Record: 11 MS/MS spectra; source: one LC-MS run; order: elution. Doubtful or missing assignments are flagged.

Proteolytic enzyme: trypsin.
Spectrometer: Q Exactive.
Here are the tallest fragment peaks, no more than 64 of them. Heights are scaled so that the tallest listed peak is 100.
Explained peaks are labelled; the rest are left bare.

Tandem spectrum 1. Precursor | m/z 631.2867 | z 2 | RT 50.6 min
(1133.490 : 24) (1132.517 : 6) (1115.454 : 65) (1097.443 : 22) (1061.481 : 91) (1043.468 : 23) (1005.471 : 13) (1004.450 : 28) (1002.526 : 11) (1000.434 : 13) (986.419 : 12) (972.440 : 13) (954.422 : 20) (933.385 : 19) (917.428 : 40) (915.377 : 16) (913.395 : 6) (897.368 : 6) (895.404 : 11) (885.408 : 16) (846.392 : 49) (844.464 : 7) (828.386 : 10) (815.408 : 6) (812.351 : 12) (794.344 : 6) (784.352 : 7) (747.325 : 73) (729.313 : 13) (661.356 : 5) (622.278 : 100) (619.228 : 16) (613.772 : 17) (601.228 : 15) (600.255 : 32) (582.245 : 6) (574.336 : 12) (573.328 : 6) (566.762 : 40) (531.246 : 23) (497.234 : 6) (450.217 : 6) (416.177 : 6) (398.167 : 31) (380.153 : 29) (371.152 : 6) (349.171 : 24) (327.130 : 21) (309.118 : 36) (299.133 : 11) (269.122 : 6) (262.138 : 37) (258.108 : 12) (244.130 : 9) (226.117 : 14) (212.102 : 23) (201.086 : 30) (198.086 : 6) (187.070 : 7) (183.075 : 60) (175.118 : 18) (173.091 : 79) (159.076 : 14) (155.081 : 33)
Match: no reliable match

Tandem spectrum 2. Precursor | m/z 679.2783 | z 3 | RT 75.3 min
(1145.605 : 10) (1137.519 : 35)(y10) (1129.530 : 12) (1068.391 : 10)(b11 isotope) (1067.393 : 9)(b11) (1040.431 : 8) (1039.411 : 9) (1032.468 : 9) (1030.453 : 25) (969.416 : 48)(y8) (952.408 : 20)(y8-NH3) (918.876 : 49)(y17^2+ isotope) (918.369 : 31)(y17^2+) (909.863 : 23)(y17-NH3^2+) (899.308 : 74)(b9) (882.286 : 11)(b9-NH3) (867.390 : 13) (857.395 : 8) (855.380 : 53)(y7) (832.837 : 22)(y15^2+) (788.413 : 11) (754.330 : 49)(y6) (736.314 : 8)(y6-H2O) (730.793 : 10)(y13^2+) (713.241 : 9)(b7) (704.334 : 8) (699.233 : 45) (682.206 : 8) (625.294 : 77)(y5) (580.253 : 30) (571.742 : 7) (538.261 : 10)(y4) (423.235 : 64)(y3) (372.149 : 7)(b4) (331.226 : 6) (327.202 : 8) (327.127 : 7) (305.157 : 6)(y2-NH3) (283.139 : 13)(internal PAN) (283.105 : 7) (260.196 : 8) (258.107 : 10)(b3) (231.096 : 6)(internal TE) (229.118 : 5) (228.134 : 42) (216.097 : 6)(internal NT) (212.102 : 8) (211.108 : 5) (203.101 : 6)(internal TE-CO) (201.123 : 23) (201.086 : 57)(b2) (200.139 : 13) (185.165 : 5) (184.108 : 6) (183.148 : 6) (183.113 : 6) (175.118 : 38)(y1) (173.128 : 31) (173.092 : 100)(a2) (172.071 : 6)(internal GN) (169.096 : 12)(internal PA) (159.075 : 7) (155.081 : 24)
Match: AEGNGFDADPANTESDTFR + a sodium ion in place of a proton (+21.982 Da) (site open) [fairly confident]

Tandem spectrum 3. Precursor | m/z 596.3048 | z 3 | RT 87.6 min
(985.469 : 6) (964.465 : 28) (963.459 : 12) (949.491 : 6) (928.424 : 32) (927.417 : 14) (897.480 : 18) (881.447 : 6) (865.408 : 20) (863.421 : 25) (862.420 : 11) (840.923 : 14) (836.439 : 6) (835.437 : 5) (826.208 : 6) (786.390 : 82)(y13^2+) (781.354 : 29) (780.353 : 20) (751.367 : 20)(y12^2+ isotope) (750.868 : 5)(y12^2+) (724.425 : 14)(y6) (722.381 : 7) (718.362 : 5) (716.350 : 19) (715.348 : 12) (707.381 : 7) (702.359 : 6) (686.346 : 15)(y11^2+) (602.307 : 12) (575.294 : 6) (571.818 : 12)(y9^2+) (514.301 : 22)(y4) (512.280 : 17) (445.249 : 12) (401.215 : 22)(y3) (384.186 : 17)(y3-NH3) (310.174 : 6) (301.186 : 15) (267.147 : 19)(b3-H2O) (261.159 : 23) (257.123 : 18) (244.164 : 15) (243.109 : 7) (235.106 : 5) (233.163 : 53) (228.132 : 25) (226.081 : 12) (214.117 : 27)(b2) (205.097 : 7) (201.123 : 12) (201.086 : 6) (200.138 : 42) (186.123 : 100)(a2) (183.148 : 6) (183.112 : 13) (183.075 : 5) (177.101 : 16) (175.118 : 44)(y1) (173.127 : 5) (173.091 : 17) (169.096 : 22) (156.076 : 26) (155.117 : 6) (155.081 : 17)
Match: NVAENDDRFPILPER isolated at M+2 [confident]
PTMs: none
Cleavages seen: 8 of 14

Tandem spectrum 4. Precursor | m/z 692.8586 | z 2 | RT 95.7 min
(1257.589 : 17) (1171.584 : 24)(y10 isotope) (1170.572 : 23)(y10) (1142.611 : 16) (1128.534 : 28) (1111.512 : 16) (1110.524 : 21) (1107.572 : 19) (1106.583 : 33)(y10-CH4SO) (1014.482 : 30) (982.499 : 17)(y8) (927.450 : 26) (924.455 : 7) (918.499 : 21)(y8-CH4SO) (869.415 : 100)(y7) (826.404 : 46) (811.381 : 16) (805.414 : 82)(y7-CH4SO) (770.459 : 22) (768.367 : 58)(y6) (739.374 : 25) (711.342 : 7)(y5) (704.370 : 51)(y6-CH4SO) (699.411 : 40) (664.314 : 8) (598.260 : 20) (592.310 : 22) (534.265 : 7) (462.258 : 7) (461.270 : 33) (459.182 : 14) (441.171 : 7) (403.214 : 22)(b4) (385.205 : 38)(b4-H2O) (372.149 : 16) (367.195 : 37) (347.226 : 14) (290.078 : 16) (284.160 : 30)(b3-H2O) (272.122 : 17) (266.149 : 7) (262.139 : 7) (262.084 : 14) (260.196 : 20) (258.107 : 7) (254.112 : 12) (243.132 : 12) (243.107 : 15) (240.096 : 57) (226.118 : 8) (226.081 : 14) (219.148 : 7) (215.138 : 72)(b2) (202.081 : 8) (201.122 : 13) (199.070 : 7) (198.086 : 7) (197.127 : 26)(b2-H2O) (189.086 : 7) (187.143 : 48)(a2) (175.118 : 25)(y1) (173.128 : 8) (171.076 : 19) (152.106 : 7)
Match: LTSTITGVE(me)M(ox)FR [tentative]

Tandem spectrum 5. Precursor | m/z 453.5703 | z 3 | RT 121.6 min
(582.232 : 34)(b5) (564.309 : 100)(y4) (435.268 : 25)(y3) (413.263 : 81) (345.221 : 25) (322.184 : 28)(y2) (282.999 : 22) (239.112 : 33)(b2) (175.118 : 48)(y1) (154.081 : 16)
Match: THPDMLVELFR isolated at M+1 [confident]
PTMs: none
Cleavages seen: 6 of 10

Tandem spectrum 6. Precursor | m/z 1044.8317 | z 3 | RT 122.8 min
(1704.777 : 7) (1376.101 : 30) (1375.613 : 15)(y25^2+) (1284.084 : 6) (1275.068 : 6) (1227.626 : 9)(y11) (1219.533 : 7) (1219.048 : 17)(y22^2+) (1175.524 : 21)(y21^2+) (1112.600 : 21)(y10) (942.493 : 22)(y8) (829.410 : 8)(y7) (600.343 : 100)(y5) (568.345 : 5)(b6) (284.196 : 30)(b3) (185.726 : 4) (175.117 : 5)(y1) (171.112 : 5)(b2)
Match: GLIVNAQSPQAVLDSDC(cam)DDGILNDPNITR plus a sodium ion in place of a proton (+21.982 Da), site not determined [tentative]

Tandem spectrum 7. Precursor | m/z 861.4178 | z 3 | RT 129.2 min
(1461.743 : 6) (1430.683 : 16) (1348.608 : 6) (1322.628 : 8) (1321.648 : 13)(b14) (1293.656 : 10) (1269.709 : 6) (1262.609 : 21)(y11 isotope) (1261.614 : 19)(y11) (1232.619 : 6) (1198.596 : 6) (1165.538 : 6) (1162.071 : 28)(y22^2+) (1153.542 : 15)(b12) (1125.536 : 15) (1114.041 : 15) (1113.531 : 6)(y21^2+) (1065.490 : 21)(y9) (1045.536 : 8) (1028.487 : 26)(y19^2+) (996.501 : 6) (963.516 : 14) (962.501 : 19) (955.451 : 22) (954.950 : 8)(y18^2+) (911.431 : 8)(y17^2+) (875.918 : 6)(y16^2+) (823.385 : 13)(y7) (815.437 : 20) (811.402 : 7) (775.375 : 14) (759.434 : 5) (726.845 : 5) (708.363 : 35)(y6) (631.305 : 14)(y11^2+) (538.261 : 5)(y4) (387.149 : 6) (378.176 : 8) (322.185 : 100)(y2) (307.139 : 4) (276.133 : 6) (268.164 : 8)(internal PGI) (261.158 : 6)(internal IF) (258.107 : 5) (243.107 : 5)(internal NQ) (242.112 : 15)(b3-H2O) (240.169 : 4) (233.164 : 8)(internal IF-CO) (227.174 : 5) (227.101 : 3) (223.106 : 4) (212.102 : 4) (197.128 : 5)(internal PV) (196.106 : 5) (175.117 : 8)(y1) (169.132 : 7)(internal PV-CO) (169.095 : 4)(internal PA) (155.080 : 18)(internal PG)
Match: GTTPGIFSAEGLPAPVNQDGITDFR with a sodium ion in place of a proton (+21.982 Da) (unlocalised) [fairly confident]

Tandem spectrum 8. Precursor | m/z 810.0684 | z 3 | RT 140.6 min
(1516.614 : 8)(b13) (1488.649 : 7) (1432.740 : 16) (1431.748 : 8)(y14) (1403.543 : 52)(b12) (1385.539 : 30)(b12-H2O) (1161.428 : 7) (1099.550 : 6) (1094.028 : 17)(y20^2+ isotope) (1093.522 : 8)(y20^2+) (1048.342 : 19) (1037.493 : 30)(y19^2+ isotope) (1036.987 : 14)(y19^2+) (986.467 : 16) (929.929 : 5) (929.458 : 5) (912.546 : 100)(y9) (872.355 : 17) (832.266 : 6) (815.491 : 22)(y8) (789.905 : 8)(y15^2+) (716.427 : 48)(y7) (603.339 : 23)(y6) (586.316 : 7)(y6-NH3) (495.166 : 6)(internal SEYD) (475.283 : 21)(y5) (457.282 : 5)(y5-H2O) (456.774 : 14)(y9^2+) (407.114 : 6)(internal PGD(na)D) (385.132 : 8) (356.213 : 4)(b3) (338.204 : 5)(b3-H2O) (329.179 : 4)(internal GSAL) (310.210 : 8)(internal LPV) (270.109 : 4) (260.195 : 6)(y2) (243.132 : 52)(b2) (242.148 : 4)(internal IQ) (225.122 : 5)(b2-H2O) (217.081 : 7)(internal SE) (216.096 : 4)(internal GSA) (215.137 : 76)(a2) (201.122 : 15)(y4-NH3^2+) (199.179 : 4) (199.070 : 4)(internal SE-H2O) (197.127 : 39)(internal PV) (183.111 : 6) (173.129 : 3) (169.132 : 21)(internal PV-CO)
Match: ELLSEYDFPGDDLPVIQGSALK plus a sodium ion in place of a proton (+21.982 Da), site not determined [fairly confident]

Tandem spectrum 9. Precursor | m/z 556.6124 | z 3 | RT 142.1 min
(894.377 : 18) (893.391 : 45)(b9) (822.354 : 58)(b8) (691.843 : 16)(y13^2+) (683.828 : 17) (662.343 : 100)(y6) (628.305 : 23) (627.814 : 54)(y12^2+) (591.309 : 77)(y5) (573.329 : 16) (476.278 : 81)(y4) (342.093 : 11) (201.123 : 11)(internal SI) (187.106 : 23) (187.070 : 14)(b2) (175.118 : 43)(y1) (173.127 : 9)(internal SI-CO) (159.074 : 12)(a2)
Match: ADVQGSIEAIADSLTR + a sodium ion in place of a proton (+21.982 Da) (site open) [fairly confident]

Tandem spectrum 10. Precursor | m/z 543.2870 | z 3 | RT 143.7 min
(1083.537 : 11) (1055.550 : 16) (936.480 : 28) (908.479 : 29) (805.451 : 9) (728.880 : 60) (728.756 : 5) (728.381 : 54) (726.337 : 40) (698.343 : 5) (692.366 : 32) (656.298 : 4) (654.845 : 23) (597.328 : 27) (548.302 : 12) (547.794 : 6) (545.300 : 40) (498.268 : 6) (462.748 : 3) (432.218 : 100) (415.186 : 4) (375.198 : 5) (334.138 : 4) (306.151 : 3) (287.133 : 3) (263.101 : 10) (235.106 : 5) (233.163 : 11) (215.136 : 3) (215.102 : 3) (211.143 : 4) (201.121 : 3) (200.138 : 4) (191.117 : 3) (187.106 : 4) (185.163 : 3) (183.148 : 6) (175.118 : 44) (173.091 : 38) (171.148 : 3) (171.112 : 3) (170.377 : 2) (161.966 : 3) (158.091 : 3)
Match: not identified

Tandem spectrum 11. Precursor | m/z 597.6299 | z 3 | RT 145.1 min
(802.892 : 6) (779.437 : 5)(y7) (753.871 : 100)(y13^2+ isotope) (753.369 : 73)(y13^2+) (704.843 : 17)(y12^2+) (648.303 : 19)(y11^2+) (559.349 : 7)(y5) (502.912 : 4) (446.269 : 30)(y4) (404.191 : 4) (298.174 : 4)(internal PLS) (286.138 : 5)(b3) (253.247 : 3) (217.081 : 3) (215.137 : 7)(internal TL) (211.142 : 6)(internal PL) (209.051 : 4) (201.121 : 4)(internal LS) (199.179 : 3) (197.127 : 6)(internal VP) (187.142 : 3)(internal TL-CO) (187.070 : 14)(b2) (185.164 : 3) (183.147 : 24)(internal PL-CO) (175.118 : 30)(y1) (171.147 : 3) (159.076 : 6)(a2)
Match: ADVPLSEMFGYIGTLR, carrying a sodium ion in place of a proton (+21.982 Da) at an undetermined site [fairly confident]